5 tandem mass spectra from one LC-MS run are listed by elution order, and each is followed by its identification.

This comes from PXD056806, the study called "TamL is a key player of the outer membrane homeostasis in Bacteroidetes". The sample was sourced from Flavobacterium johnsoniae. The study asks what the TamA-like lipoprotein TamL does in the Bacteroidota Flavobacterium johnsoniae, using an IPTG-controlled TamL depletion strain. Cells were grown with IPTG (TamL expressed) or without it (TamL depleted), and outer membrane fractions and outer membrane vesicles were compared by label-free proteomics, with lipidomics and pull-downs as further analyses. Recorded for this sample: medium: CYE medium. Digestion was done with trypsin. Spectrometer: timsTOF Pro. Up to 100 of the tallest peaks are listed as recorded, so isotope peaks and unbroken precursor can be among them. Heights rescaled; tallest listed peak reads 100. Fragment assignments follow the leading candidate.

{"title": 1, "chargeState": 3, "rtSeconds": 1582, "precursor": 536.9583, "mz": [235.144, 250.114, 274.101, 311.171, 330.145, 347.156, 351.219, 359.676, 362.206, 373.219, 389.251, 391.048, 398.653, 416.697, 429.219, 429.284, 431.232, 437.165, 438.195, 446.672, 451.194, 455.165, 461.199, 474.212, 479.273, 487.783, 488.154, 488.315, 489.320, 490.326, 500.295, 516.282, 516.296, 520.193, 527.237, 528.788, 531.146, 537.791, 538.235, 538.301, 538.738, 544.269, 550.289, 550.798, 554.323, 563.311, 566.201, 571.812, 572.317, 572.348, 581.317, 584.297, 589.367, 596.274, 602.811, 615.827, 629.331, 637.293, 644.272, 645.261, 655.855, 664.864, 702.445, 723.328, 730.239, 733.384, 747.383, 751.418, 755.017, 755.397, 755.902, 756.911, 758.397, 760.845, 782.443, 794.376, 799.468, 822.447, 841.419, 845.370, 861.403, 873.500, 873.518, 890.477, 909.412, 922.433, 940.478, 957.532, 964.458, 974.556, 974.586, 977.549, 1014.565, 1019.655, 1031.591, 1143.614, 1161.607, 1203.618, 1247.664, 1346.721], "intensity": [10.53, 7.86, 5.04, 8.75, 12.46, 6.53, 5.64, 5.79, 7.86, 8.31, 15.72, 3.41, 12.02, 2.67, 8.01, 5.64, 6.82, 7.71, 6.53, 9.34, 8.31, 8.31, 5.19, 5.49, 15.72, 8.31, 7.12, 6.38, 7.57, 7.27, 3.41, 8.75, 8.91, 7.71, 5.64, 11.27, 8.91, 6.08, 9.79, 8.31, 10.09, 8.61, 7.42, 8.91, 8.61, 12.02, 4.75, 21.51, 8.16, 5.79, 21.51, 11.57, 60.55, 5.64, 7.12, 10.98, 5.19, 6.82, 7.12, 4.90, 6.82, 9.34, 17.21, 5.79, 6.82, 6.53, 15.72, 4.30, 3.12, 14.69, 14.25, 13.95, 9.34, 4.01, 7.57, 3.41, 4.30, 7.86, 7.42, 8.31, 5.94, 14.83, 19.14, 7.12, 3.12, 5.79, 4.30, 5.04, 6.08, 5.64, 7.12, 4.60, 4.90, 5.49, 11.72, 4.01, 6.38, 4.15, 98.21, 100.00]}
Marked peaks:
m/z 389.251: y3 +NKK
m/z 488.315: y4 +V
m/z 589.367: y5 +T
m/z 702.445: y6 +I
m/z 873.518: y8 +GN
m/z 974.556: y9 +T
m/z 487.783: y9^2
m/z 1031.591: y10 +G
m/z 516.296: y10^2
m/z 1247.664: y12 +SE
m/z 1346.721: y13 +V
m/z 755.397: y14^2 +Y
m/z 362.206: b3 +VYV
m/z 572.348: y5-NH3
m/z 799.468: y7-NH3
m/z 957.532: y9-NH3
m/z 479.273: y9-NH3^2
m/z 1014.565: y10-NH3
m/z 1143.614: y11-NH3
m/z 571.812: y11-H2O^2
m/z 615.827: y12-NH3^2
m/z 664.864: y13-H2O^2
m/z 431.232: b4-H2O
m/z 235.144: a2
m/z 274.101: int. SEG
m/z 572.317: y11-H2O^2 13C
m/z 755.902: y14^2 13C
Sequences that fit:
- VYVSEGTGNITVNKK, 99%
Mods: none

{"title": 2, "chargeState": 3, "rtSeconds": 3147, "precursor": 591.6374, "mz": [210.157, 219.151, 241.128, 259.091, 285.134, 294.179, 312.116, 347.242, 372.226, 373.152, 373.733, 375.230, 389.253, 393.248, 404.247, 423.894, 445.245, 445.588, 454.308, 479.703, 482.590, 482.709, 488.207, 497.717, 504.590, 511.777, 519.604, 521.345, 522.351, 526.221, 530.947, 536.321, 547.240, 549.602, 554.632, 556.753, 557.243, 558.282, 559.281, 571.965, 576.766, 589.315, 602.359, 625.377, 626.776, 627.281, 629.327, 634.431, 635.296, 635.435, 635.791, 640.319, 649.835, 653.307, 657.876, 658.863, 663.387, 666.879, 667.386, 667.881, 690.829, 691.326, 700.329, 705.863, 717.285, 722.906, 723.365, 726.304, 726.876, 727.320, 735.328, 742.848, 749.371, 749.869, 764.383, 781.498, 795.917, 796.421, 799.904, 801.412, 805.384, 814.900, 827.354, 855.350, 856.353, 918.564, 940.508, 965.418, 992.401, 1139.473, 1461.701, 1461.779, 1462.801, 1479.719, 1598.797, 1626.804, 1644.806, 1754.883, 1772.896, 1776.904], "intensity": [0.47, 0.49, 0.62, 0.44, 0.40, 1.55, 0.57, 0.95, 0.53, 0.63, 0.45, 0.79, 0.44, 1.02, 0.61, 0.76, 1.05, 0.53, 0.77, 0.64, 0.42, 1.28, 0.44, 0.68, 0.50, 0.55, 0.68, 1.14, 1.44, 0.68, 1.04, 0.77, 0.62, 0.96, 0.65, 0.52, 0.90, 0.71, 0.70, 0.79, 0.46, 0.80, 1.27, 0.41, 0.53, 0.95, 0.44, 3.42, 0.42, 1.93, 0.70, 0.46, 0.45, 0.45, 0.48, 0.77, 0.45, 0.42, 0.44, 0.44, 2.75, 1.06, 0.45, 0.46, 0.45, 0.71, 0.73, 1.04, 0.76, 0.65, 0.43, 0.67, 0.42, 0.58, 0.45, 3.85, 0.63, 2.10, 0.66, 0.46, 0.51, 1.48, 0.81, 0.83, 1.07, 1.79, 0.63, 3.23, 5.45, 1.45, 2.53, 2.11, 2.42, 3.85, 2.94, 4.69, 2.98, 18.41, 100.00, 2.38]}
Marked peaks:
m/z 294.179: y2 +FK
m/z 393.248: y3 +V
m/z 521.345: y4 +K
m/z 634.431: y5 +L
m/z 781.498: y6 +F
m/z 918.564: y7 +H
m/z 602.359: y9^2 +RE
m/z 666.879: y10^2 +E
m/z 1461.779: y11 +E
m/z 795.917: y12^2 +E
m/z 530.947: y12^3
m/z 312.116: b3 +(pyro)-QAE
m/z 726.304: b6 +EER
m/z 855.350: b7 +E
m/z 992.401: b8 +H
m/z 1139.473: b9 +F
m/z 626.776: b10^2 +L
m/z 690.829: b11^2 +K
m/z 1479.719: b12 +V
m/z 1626.804: b13 +F
m/z 657.876: y10-H2O^2
m/z 1461.701: b12-H2O
m/z 805.384: b13-NH3^2
m/z 827.354: a7
m/z 1598.797: a13
m/z 1772.896: precursor
m/z 389.253: int. FLK
m/z 635.435: y5 13C
m/z 667.386: y10^2 13C
m/z 691.326: b11^2 13C
Sequences that fit:
- (pyro)-QAEEEREHFLKVFK, 99%
Mods: cyclisation to pyroglutamate on the N-terminus

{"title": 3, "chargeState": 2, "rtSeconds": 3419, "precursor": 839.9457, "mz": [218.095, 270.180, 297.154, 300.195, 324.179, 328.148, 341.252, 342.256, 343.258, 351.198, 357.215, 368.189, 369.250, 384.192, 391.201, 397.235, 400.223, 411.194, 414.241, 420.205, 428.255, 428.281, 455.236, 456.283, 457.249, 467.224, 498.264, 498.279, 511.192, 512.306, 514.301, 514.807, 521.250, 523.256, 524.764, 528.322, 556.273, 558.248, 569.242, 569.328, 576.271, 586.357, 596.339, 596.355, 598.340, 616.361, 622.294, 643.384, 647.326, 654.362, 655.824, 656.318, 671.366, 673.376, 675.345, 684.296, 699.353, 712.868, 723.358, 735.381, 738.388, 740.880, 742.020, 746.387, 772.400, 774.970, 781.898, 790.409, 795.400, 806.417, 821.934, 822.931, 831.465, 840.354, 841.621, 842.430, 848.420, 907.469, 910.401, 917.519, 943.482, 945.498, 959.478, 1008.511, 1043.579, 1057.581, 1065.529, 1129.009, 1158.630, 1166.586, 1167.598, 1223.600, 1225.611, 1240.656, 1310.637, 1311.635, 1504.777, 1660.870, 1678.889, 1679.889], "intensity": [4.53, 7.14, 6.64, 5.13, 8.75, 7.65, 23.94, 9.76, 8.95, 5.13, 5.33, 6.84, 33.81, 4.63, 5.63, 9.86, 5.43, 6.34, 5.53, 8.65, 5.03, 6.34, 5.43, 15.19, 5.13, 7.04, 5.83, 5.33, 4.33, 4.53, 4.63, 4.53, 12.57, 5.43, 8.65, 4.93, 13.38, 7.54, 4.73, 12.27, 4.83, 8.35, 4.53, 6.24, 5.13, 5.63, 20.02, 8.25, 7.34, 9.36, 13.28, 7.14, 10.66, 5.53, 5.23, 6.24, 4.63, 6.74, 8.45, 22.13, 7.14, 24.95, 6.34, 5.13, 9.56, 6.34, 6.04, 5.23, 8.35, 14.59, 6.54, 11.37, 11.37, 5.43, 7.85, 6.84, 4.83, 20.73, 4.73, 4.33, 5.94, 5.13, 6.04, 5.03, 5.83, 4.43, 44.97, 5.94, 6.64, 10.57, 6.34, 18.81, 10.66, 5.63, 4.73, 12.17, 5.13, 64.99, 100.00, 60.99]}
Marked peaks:
m/z 420.205: y3 +NMR
m/z 521.250: y4 +T
m/z 622.294: y5 +T
m/z 735.381: y6 +L
m/z 806.417: y7 +A
m/z 907.469: y8 +T
m/z 1008.511: y9 +T
m/z 1065.529: y10 +G
m/z 1166.586: y11 +T
m/z 1223.600: y12 +G
m/z 1310.637: y13 +S
m/z 655.824: y13^2
m/z 740.880: y15^2 +GL
m/z 790.409: y16^2 +V
m/z 369.250: b4
m/z 456.283: b5 +S
m/z 671.366: b8 +GTG
m/z 1057.581: b12
m/z 1158.630: b13 +T
m/z 1504.777: b16 +TNM
m/z 524.764: y10-NH3^2
m/z 781.898: y16-NH3^2
m/z 596.339: b7-H2O
m/z 341.252: a4
m/z 1678.889: precursor
m/z 270.180: int. VGL
m/z 357.215: int. VGLS
m/z 342.256: a4 13C
m/z 1167.598: y11 13C
m/z 1679.889: precursor 13C
Sequences that fit:
- VVGLSGTGTTALTTNMR, 99%
Mods: none

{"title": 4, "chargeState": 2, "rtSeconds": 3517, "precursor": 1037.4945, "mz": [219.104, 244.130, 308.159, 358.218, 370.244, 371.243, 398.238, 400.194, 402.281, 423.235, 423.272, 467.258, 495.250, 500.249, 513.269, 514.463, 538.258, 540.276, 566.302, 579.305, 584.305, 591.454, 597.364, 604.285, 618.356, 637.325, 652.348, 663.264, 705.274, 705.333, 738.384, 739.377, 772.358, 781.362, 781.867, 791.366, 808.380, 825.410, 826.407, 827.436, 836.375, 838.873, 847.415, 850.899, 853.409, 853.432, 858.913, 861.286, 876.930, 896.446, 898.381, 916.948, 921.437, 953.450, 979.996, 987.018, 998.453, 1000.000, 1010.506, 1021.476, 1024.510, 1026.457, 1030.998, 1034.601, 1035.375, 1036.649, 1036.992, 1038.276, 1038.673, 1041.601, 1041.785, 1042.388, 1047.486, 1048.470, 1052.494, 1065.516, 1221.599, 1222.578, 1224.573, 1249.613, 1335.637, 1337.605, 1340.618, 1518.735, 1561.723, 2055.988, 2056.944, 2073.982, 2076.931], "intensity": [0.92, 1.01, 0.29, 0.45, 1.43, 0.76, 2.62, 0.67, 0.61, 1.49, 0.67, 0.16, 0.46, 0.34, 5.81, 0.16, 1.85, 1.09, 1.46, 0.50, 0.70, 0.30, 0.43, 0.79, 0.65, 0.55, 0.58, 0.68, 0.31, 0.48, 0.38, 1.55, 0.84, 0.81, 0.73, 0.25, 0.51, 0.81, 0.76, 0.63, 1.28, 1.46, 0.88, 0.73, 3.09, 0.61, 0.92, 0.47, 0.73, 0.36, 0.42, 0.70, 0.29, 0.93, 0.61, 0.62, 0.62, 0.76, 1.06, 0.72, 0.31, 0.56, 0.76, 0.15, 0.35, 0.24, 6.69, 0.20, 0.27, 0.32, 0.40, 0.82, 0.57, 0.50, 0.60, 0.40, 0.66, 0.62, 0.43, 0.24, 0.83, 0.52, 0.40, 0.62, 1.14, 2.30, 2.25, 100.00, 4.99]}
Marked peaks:
m/z 423.235: y3 +FTR
m/z 538.258: y4 +D
m/z 738.384: y6 +SI
m/z 825.410: y7 +S
m/z 896.446: y8 +A
m/z 1010.506: y9 +N
m/z 1221.599: y11 +PN
m/z 1335.637: y12 +N
m/z 1561.723: y14 +PE
m/z 781.362: y14^2
m/z 838.873: y15^2 +D
m/z 398.238: b4
m/z 513.269: b5 +D
m/z 853.409: b8 +PEN
m/z 808.380: y7-NH3
m/z 772.358: y14-H2O^2
m/z 495.250: b5-H2O
m/z 836.375: b8-NH3
m/z 1047.486: b10-NH3
m/z 1518.735: b15-H2O
m/z 370.244: a4
m/z 2073.982: precursor
m/z 781.867: y14^2 13C
m/z 826.407: y7 13C
Sequences that fit:
- LGNIDPENPNNASSIDFTR, 90%
Mods: none

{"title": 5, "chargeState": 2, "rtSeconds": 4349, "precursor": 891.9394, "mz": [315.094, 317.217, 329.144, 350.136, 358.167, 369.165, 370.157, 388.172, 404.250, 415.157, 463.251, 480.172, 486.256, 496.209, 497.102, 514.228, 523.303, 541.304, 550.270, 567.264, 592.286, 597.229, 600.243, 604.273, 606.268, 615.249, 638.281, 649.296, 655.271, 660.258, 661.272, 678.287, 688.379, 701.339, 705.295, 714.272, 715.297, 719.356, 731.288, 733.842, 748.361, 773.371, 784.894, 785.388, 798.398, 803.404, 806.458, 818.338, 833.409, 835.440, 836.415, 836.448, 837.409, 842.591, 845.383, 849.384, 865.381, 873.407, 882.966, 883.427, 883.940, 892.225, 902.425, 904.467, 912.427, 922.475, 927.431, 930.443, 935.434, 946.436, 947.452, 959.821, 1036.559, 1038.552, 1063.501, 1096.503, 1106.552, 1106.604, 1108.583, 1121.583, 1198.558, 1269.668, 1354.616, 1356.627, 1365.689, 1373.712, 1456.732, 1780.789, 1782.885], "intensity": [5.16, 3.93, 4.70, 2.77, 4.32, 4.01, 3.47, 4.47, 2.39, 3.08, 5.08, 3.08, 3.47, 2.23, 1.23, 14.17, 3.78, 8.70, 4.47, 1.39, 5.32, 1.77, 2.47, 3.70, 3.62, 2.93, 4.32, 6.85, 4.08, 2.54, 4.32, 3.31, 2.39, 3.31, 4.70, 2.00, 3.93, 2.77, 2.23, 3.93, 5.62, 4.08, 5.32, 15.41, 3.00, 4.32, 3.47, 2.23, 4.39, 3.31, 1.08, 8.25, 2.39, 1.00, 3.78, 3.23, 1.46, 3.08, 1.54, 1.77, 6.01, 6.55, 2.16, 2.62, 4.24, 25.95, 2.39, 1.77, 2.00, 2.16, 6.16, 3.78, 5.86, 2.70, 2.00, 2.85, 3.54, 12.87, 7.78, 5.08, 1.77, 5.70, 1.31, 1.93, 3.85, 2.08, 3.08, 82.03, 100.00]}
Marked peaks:
m/z 317.217: y3 +IGK
m/z 404.250: y4 +S
m/z 541.304: y5 +H
m/z 688.379: y6 +F
m/z 835.440: y7 +F
m/z 922.475: y8 +S
m/z 1106.604: y10 +AL
m/z 1269.668: y11 +Y
m/z 784.894: y14^2 +NGQ
m/z 329.144: b3 +VDN
m/z 514.228: b5 +GQ
m/z 733.842: b13^2
m/z 523.303: y5-H2O
m/z 904.467: y8-H2O
m/z 719.356: y13-NH3^2
m/z 833.409: y15-H2O^2
m/z 496.209: b5-H2O
m/z 660.258: b6-NH3
m/z 731.288: b7-NH3
m/z 930.443: b9-H2O
m/z 883.427: precursor-NH3^2
m/z 1782.885: precursor
m/z 415.157: int. DNGQ
Sequences that fit:
- VDNGQYALSFFHSIGK, 99%
Mods: none